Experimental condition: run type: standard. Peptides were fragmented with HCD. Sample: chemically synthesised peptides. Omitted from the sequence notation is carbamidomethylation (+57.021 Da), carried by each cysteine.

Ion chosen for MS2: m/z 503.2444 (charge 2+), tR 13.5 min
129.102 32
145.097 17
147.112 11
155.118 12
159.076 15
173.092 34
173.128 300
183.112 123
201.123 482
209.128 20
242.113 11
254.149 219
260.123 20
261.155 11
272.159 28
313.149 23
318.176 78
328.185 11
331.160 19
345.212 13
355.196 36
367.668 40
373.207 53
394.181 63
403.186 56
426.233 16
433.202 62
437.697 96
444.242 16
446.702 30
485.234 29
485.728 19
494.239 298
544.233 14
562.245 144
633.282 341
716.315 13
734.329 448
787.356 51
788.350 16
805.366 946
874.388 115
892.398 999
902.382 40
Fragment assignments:
* 892.398 = y9
* 805.366 = y8
* 201.123 = b2
* 734.329 = y7
* 633.282 = y6
* 173.128 = a2
* 494.239 = prec-H2O 2+
* 254.149 = b3-H2O
* 562.245 = y5
* 183.112 = b2-H2O
* 874.388 = y9-H2O
* 437.697 = y9-H2O 2+
* 318.176 = y3
* 394.181 = y8-H2O 2+
* 433.202 = y4
* 403.186 = y8 2+
* 373.207 = b4
* 787.356 = y8-H2O
* 367.668 = y7 2+
* 355.196 = b4-H2O
* 173.092 = AT internal
* 129.102 = y1-H2O
* 446.702 = y9 2+
* 272.159 = b3
* 260.123 = SAT internal
* 331.160 = SATA internal
* 145.097 = AT-CO internal
* 444.242 = b5
* 426.233 = b5-H2O
* 159.076 = SA internal
* 544.233 = y5-H2O
* 716.315 = y7-H2O
* 345.212 = a4
* 147.112 = y1
* 242.113 = SAT-H2O internal
* 261.155 = y2
Match: ISATAEDGNK
ID confidence: secure
Modifications: none
Chemical formula: C40H68N12O18
Theoretical neutral mass: 1004.4775 Da
Cleavages seen: 9 of 9